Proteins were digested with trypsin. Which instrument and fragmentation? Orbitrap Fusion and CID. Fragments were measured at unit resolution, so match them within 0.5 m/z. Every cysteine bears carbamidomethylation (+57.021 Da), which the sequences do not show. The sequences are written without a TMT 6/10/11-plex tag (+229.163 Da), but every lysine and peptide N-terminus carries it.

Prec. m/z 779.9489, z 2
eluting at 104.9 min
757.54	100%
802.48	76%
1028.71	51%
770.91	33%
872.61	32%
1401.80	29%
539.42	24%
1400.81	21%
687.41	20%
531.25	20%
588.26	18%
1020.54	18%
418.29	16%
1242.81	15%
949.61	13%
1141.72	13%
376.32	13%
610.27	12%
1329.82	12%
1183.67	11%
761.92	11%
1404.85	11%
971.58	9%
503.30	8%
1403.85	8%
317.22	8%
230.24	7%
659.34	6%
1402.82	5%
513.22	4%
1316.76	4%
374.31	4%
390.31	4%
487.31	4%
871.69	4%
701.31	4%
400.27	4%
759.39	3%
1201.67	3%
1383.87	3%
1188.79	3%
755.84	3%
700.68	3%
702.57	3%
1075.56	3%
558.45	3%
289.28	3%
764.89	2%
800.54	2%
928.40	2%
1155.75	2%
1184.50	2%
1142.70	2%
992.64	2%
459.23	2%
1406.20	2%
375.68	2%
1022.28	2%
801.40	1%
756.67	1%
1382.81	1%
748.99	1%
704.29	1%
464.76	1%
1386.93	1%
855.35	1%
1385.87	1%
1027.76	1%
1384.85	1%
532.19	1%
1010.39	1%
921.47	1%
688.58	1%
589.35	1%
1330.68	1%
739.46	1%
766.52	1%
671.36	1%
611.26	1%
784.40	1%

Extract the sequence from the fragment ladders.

Precursor record: m/z 779.9489 | charge 2+ | neutral mass 1557.883 Da.

Start at 19.018 (water plus a proton) and follow the y series from the C-terminus:
y1 376.32: +357.30 = K(+229.16)
y2 539.42: +163.10 = Y
y3 610.27: +70.85 = A
y4 757.54: +147.27 = F
y5 872.61: +115.07 = D
y6 971.58: +98.97 = V
y7 1028.71: +57.13 = G
y8 1141.72: +113.01 = L/I
y9 1242.81: +101.09 = T
Interval from the last y ion to the full peptide (MH+): 316.08 = S with the terminal +229.16

In the b series, reading runs from the N-terminus and begins at a proton (1.007):
b1 317.22: +316.21 = S with the terminal +229.16
b2 418.29: +101.07 = T
b3 531.25: +112.96 = L/I
b4 588.26: +57.01 = G
b5 687.41: +99.15 = V
b6 802.48: +115.07 = D
b7 949.61: +147.13 = F
b8 1020.54: +70.93 = A
b9 1183.67: +163.13 = Y
MH+ minus water minus the last b ion: 357.21 = K(+229.16)

The spectrum is assigned to STIGVDFAYK, calculated mass 1557.881 Da. The mass differences alone cannot distinguish L from I.

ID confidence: almost certain
Fragment assignments:
376.32: y1
539.42: y2
610.27: y3
757.54: y4
872.61: y5
971.58: y6
1028.71: y7
1141.72: y8
1242.81: y9
317.22: b1
418.29: b2
531.25: b3
588.26: b4
687.41: b5
802.48: b6
949.61: b7
1020.54: b8
1183.67: b9
400.27: b2-H2O
513.22: b3-H2O
289.28: a1
390.31: a2
503.30: a3
1155.75: a9
770.91: precursor-H2O(2+)
532.19: b3 13C
589.35: b4 13C
611.26: y3 13C
688.58: b5 13C
1142.70: y8 13C
1184.50: b9 13C